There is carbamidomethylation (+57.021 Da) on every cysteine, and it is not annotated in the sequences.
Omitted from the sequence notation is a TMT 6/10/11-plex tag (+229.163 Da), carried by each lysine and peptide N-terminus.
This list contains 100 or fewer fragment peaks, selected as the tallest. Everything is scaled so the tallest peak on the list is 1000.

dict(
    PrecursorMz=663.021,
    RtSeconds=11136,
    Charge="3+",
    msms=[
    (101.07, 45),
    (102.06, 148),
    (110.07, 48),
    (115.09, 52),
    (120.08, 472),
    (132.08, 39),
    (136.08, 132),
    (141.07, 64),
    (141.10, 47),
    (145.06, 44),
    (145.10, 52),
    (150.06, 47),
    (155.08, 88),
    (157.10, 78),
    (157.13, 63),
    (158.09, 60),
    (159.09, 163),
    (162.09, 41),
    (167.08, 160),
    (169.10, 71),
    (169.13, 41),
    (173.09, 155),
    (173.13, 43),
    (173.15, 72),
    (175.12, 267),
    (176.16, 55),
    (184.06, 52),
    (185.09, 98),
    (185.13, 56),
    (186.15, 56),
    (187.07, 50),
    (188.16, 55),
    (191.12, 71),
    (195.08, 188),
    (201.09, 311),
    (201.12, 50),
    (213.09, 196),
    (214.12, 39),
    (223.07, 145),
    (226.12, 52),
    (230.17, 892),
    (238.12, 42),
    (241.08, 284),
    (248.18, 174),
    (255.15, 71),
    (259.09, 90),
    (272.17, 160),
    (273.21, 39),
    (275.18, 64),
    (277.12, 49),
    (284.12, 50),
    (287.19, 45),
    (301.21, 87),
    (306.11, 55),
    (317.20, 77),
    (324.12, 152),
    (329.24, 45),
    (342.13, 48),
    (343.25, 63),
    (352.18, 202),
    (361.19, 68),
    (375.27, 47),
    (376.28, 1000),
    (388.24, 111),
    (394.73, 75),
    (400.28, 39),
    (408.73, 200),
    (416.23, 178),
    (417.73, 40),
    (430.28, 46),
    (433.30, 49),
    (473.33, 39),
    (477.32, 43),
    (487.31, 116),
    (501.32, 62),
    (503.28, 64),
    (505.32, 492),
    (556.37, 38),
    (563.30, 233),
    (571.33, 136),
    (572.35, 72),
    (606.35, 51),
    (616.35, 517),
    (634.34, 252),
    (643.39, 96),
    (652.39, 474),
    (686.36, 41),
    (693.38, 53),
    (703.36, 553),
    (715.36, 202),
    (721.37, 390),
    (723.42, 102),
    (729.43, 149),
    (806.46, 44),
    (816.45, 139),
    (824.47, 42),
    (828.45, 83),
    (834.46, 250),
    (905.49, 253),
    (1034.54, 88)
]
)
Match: GEFASLAEETAFEK (almost certain)
PTMs: only the fixed ones; Theoretical neutral mass: 1986.0352 Da; Intensity explained: 47%; Bonds covered: 13 of 13; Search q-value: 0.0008; Precursor neutral mass: 1986.041 Da; Order taken from the database: none
Peak labels:
* 102.06 = E immonium
* 120.08 = F immonium
* 230.17 = intact tag
* 287.19 = b1
* 376.28 = y1
* 388.24 = a2
* 416.23 = b2
* 487.31 = y2-H2O
* 505.32 = y2
* 563.30 = b3
* 606.35 = a4
* 634.34 = b4
* 652.39 = y3
* 693.38 = a5
* 703.36 = b5-H2O
* 721.37 = b5
* 723.42 = y4
* 806.46 = y5-H2O
* 816.45 = b6-H2O
* 824.47 = y5
* 834.46 = b6
* 905.49 = b7
* 1034.54 = b8

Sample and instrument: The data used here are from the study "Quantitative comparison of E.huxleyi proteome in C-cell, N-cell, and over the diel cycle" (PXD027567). The sample analysed here came from Emiliania huxleyi. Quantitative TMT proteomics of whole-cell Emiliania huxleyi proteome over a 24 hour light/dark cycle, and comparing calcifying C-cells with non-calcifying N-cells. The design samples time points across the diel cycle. Peptides were produced with trypsin as the protease. Acquisition details: instrument Q Exactive HF, fragmentation HCD.